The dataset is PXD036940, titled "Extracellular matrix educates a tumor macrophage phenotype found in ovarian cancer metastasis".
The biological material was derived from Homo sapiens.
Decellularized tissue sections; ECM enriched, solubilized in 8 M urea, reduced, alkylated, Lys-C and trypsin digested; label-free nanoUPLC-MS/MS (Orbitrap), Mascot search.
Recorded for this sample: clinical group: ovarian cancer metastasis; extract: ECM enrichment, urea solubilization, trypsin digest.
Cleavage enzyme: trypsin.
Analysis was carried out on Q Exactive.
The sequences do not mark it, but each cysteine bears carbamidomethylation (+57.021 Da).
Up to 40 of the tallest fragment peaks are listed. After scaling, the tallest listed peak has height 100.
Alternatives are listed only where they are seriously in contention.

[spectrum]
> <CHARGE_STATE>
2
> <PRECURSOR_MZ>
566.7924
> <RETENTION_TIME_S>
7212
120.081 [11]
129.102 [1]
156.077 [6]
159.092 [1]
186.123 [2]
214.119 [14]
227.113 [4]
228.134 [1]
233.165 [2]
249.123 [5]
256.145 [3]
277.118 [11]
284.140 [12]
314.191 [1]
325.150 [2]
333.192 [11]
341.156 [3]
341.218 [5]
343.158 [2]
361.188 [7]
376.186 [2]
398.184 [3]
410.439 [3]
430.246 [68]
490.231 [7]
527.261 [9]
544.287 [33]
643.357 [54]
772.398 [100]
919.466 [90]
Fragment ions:
y2+ 333.19
y3+ 430.25
y4+ 544.29
y5+ 643.36
y6+ 772.40
y7+ 919.47
b2+ 214.12
b3+ 361.19
b4+ 490.23
y1-H2O+ 129.10
y4-NH3+ 527.26
a2+ 186.12
FE-CO internal 249.12
PW-CO internal 256.15
FE internal 277.12
PW internal 284.14
FEV internal 376.19
NPW internal 398.18
Imm-F 120.08
Imm-W 159.09
Call: [+43.0058]-GLFEVNPWK (85%)
Modifications: carbamylation on the N-terminus | Monoisotopic mass: 1131.5713 Da | Mass error: -0.9 ppm | Bonds covered: 6 of 8 | Protein match: Adipocyte plasma membrane-associated protein (APMAP, Q9HDC9) | Taxon: Homo sapiens | Stretches of unproven order: G1-L2, W8-K9